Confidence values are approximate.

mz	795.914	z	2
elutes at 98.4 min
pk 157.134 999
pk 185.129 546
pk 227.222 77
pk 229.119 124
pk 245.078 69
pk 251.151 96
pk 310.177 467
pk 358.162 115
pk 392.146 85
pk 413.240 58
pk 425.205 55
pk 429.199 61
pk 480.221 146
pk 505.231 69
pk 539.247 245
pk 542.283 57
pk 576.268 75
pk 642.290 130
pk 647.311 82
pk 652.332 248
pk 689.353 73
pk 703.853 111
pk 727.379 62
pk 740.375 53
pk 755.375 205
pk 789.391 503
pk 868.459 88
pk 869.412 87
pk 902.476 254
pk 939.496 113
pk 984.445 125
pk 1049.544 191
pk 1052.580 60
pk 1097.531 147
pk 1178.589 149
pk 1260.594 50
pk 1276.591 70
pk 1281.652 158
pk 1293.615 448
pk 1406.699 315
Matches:
1. AIIDEFLHINDYK: 99%
Chemical formula: C74H111N17O22; Theoretical neutral mass: 1589.8090 Da; Matched intensity: 84%; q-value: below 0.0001; Source protein: Eukaryotic translation initiation factor 4 gamma 3 isoform X1 (eif4g3a, A0A8M3BDQ6); Location: 1357-1369; Neutral mass: 1589.813 Da
What each peak is: 157.13 a_2+, 185.13 b_2+, 789.39 y_6+, 310.18 y_2+, 1293.62 y_10+, 1406.70 y_11+, 902.48 y_7+, 652.33 y_5+, 539.25 y_4+, 1049.54 y_8+, 1281.65 b_11+, 1178.59 y_9+, 480.22 internal HIND, 229.12 internal ID, 358.16 internal IDE, 939.50 b_8+, 703.85 y_11++, 251.15 internal LH, 392.15 internal DEF, 647.31 y_10++, 689.35 b_6+, 1276.59 y_10-NH3+, 505.23 internal IDEF, 245.08 internal DE, 1052.58 b_9+, 413.24 b_4+, 542.28 b_5+, 425.21 y_3+

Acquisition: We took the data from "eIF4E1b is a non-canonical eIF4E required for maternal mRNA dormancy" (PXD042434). Organism of origin: Danio rerio. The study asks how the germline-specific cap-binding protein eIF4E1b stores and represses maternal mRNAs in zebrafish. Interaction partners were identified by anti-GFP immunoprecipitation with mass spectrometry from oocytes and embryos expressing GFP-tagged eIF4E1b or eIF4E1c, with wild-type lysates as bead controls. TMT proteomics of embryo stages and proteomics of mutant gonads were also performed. The sample was digested using trypsin. The peptide ions were fragmented by HCD.